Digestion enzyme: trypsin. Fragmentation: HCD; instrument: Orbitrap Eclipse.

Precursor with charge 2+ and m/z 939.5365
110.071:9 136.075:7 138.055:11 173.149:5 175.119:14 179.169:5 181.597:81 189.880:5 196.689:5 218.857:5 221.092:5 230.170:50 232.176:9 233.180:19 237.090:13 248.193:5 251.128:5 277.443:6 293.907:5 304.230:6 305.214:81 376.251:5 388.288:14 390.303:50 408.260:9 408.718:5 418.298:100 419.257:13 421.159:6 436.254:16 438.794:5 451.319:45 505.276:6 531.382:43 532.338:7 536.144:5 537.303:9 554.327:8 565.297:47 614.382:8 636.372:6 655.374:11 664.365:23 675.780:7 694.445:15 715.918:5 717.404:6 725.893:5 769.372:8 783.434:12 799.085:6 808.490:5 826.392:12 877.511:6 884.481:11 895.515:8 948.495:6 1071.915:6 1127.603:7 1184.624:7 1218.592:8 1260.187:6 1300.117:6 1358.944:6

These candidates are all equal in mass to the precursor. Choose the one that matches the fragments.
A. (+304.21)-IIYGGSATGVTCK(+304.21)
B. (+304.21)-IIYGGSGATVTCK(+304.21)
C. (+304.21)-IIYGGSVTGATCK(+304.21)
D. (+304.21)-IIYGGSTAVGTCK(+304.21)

Answer: C, (+304.21)-IIYGGSVTGATCK(+304.21). Per candidate, the matched b and y ions number 10 for A, 10 for B, 12 for C and 10 for D.

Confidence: secure, 99%
Ion assignments: y1 (451.319); y2 (554.327); y3 (655.374); y5 (783.434); y6 (884.481); y9 (1127.603); y10 (1184.624); b1 (418.298); b2 (531.382); b3 (694.445); b5 (808.490); b6 (895.515); y2-17 (537.303); b6-18 (877.511); a1 (390.303); imm Y (136.075); intact tag (305.214)